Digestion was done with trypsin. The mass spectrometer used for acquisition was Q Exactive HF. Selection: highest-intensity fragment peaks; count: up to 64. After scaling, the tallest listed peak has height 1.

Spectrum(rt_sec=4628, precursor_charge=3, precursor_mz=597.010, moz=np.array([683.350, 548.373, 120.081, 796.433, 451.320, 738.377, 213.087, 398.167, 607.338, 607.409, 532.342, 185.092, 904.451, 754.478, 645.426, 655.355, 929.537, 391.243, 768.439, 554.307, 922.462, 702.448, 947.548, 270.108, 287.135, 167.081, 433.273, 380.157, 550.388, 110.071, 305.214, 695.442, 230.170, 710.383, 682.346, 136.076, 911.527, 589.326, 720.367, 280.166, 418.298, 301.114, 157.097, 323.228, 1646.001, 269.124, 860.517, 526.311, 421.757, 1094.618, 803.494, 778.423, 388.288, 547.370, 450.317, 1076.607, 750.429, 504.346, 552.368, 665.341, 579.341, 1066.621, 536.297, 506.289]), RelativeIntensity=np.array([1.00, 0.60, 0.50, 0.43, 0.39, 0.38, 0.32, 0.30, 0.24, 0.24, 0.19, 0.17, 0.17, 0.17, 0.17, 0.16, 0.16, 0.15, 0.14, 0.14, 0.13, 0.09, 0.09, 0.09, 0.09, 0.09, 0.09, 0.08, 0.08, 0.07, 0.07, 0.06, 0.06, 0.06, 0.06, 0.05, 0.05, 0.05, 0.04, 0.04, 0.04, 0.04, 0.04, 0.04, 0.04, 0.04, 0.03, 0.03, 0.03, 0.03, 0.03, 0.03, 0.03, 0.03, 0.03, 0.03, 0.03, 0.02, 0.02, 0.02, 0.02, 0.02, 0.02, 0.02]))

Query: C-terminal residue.
It is lysine (K).

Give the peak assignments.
{"y1": 451.320, "y2": 550.388, "y3": 607.409, "y4": 754.478, "b3": 506.289, "b4": 607.338, "b5": 738.377, "b7": 922.462, "b4-H2O": 589.326, "b5-H2O": 720.367, "b7-H2O": 904.451, "a4": 579.341, "a5": 710.383, "Imm-F": 120.081, "intact tag": 305.214}

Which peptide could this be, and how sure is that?
[TMTpro]-SGGTMPSIFGVK[TMTpro]
Confidence: confident
Looks chimeric with: [TMTpro]-QVIGTGSFFPK[TMTpro], charge 3, m/z 597.02; its peaks: b2 532.342, y2 548.373, b3 645.426, y3 695.442, b4 702.448, b5 803.494, b6 860.517, y5 929.537, b7 947.548, b8 1094.618